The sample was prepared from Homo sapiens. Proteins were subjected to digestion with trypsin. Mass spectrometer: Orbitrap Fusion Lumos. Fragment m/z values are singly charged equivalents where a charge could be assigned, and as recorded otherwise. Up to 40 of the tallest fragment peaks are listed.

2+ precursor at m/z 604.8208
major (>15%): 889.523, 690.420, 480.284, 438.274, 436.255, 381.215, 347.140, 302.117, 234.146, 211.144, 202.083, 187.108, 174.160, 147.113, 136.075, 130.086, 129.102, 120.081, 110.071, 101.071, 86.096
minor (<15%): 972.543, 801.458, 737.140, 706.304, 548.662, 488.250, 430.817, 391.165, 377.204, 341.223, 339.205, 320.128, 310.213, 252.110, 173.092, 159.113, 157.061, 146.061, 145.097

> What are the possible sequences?
ATM(ox)AQPLVFSK
Est. probability: 0.99

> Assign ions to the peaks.
147.113 = y1 +K; 234.146 = y2 +S; 381.215 = y3 +F; 480.284 = y4 +V; 690.420 = y6 +PL; 889.523 = y8 +AQ; 173.092 = b2 +AT; 320.128 = b3 +M(ox); 391.165 = b4 +A; 129.102 = y1-H2O; 130.086 = y1-NH3; 801.458 = y7-NH3; 436.255 = y8-H2O^2+; 302.117 = b3-H2O; 145.097 = a2; 211.144 = internal PL; 310.213 = internal PLV; 339.205 = internal QPL; 347.140 = internal M(ox)AQ; 438.274 = internal QPLV; 86.096 = imm L/I; 101.071 = imm Q; 120.081 = imm F

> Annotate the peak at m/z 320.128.
m/z 320.128, ion b3, the first 3 residues (ATM), charge 1+.

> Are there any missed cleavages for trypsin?
Zero missed sites.